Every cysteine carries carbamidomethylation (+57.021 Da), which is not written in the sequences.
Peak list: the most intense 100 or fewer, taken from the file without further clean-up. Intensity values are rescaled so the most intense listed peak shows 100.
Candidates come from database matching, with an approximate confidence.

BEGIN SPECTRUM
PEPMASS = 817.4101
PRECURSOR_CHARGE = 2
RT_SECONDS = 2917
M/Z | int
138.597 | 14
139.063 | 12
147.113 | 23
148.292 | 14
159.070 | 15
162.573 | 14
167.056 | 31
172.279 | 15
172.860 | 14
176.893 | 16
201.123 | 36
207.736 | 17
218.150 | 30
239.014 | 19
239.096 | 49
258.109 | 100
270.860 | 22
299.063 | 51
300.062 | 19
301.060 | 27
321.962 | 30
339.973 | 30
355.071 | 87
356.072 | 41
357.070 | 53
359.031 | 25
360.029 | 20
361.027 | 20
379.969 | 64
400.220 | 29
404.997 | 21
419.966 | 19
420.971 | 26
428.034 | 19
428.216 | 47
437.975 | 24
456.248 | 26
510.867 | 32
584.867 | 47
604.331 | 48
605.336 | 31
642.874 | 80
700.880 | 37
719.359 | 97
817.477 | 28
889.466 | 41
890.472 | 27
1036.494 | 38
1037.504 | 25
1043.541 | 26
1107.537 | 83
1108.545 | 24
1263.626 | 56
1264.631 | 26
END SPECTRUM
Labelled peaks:
ion	m/z
y(1) +K	147.113
y(2) +A	218.150
y(6)	604.331
y(7) +N(deam)	719.359
y(9) +GI	889.466
y(10) +M(ox)	1036.494
y(11) +A	1107.537
y(13) +GV	1263.626
b(3) +AAD	258.109
b(5) +IG	428.216
y(2)-NH3	201.123
y(11)-CH4SO	1043.541
a(5)	400.220
y(6) 13C	605.336
y(9) 13C	890.472
y(10) 13C	1037.504
y(11) 13C	1108.545
y(13) 13C	1264.631
Interpretation: AADIGVAM(ox)GIN(deam)GTEVAK, probability 99%
Formula: C68H116N18O26S; Monoisotopic mass: 1632.8029 Da; Precursor error: +1.7 ppm; Explained intensity: 42%; Bonds covered: 10 of 16; Species: Plasmodium berghei

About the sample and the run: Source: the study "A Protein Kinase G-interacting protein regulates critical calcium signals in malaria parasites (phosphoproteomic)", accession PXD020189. The specimen is from Plasmodium berghei ANKA. The study examines how the cGMP-dependent protein kinase PKG controls calcium signals in malaria parasites through its partner protein ICM1. Phosphoproteomic analysis in Plasmodium berghei gametocytes maps a densely phosphorylated ICM1 region whose phosphorylation depends on PKG activity. The digest was prepared with trypsin. Run on Orbitrap Fusion Lumos.